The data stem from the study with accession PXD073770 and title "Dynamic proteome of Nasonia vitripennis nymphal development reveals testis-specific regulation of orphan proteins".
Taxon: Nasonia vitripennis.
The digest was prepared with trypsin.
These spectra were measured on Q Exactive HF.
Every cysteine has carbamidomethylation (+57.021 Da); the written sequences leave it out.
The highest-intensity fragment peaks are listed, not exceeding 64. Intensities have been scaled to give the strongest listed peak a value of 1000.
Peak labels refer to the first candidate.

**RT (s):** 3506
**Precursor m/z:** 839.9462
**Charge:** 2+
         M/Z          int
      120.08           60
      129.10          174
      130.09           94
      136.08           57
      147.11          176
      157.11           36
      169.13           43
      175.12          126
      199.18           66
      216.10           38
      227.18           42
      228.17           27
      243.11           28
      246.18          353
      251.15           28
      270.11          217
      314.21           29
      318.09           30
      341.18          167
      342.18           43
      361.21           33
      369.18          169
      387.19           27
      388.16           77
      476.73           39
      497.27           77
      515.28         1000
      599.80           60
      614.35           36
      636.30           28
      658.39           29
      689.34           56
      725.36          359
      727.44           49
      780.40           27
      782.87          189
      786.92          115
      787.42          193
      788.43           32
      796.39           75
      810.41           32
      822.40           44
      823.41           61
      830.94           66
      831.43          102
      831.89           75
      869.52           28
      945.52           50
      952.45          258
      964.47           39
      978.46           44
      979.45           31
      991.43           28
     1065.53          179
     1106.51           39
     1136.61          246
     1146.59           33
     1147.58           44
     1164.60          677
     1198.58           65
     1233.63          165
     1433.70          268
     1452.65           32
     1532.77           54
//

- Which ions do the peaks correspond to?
  147.11 = y1 +K; 246.18 = y2 +V; 361.21 = y3 +D; 515.28 = y5 +PG; 614.35 = y6 +V; 727.44 = y7 +L; 780.40 = b6; 952.45 = b8 +GD; 476.73 = b8++; 1065.53 = b9 +L; 1164.60 = b10 +V; 1433.70 = b13 +PGD; 1532.77 = b14 +V; 129.10 = y1-H2O; 130.09 = y1-NH3; 228.17 = y2-H2O; 497.27 = y5-H2O; 1146.59 = b10-H2O; 1147.58 = b10-NH3; 1136.61 = a10; 830.94 = prec-H2O++; 831.43 = prec-NH3++; 270.11 = int. PGD; 369.18 = int. VPGD; 136.08 = Y immonium

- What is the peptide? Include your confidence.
  1. RPYYTVGDLVPGDVK - 99%

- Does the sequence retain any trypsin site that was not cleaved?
  No missed cleavages.

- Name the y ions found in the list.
  y1, y2, y3, y5, y6 and y7.

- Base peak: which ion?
  m/z 515.28: y5, the last 5 residues (PGDVK), charge 1+.

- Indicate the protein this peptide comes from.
  Uncharacterized protein (A0A7M7H8L2), residues 218 to 232; it is shared, with other genes numbering 17.